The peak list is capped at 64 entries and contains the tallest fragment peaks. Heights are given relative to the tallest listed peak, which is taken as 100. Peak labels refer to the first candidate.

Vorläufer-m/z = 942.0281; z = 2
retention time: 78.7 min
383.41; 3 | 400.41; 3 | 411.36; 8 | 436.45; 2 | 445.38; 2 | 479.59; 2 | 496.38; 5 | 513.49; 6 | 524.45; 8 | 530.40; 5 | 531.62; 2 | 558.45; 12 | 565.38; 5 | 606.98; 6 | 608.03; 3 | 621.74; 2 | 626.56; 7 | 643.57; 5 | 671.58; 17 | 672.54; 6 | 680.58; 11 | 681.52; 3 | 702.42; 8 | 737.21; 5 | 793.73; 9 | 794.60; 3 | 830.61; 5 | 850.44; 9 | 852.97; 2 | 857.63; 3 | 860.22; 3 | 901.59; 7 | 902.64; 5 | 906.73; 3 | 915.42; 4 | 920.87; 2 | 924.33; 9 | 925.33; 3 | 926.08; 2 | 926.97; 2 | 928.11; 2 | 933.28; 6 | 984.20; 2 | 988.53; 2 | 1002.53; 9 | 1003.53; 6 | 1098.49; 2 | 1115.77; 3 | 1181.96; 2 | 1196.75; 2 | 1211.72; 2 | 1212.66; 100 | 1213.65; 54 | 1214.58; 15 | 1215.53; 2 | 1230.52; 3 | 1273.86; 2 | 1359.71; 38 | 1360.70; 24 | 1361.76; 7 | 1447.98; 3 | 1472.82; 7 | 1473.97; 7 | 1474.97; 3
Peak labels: y4 = 565.38, y5 +H = 702.42, y7 +AQ = 901.59, y8 +T = 1002.53, y9^2 +L = 558.45, y10 +P = 1212.66, y10^2 = 606.98, y11 +F = 1359.71, y11^2 = 680.58, y12 +L = 1472.82, y13^2 +L = 793.73, y14^2 +L = 850.44, y15^2 +L = 906.73, b4 = 411.36, b5 +L = 524.45, b6 +F = 671.58, b13 = 1447.98, y9-17 = 1098.49, a4 = 383.41, a5 = 496.38, a6 = 643.57, b6+i = 672.54, y8+i = 1003.53, y10+i = 1213.65, y11+i = 1360.70, y12+i = 1473.97
What it could be:
#1 ALLLLFPLTAQHENFR (prob. 99%)
Precursor error: -2.6 ppm; Source protein: Ubiquitin carboxyl-terminal hydrolase isozyme L1 (Uchl1, Q9R0P9); Location: 48-63; Specificity: one end was not made by the enzyme; Residues the ladder does not order: A10-Q11, N14-R16

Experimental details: Sample source (organism): Mus musculus. Sample details: run type: fraction series; material: brain; extract: whole proteome, in-gel tryptic digest; fraction: 11. Protein cleavage by trypsin. Which instrument and fragmentation? LTQ Orbitrap and CID. Fragment masses are of low resolution, good to about 0.5 m/z.